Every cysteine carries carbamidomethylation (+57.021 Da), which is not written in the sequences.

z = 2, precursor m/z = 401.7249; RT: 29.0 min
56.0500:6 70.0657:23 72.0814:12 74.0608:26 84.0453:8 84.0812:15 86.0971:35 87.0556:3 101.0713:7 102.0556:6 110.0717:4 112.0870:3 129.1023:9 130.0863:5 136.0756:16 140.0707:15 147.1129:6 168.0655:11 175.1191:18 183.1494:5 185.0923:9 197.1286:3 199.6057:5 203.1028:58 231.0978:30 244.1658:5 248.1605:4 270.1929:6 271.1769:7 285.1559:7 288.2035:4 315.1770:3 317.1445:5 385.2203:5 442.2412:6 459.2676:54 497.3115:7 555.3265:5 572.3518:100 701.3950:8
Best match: TELGNLR
Posterior probability: 0.99
Formula: C33H59N11O12 | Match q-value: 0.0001 | Species: Schistosoma mansoni | Observed mass: 801.435 Da
Assignments:
74.0608: a1
84.0453: imm. E-18
86.0971: imm. L/I
87.0556: imm. N
102.0556: imm. E
112.0870: imm. R-17
175.1191: y1
203.1028: a2
231.0978: b2
270.1929: y2-18
271.1769: y2-17
285.1559: int. LGN
288.2035: y2
385.2203: y3-17
442.2412: y4-17
459.2676: y4
555.3265: y5-17
572.3518: y5
701.3950: y6

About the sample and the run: Taxonomy: Schistosoma mansoni. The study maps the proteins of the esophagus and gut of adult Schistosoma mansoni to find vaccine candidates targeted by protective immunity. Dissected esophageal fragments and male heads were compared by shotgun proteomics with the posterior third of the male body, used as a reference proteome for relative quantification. Sample conditions: material: esophageal fragment; time: adult, 45 days after mouse infection. Peptides were generated by digestion with trypsin.